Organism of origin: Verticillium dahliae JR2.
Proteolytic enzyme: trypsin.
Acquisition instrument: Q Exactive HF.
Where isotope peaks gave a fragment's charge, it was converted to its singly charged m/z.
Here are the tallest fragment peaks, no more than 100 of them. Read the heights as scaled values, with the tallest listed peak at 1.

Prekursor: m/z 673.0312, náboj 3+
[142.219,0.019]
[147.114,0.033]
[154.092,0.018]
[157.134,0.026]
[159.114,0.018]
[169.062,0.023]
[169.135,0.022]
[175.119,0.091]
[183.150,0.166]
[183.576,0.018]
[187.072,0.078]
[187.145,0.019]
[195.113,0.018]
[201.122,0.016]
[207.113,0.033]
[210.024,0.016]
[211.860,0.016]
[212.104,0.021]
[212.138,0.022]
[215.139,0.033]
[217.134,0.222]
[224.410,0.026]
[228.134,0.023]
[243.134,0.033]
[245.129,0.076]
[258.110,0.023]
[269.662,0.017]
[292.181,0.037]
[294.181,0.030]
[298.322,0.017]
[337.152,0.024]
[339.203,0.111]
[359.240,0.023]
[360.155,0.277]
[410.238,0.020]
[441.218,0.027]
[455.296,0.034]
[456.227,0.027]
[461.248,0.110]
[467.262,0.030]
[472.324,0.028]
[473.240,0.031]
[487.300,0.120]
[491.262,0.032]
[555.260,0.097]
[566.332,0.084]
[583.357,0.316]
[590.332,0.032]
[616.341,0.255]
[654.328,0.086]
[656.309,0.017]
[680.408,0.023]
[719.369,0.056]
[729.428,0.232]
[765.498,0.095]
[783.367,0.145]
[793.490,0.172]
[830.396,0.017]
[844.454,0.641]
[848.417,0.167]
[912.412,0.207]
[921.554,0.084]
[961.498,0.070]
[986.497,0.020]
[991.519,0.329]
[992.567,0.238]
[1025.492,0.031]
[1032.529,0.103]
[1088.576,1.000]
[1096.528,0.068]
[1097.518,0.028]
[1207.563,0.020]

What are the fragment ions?
147.114 [y1 +K]; 294.181 [y2 +F]; 441.218 [y3 +M[Oxidation]]; 555.260 [y4 +N]; 654.328 [y5 +V]; 783.367 [y6 +E]; 912.412 [y7 +E]; 1025.492 [y8 +I]; 1096.528 [y9 +A]; 455.296 [b4]; 583.357 [b5 +Q]; 292.181 [b5 2+]; 680.408 [b6 +P]; 793.490 [b7 +I]; 921.554 [b8 +Q]; 491.262 [y4-CH4SO]; 590.332 [y5-CH4SO]; 719.369 [y6-CH4SO]; 848.417 [y7-CH4SO]; 961.498 [y8-CH4SO]; 1032.529 [y9-CH4SO]; 1207.563 [y10-NH3]; 339.203 [b3-NH3]; 566.332 [b5-NH3]; 765.498 [a7]; 410.238 [int PIQA]; 467.262 [int QPIQ]

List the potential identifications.
KLNVQPIQAIEEVNM[Oxidation]FK
ID confidence: 99%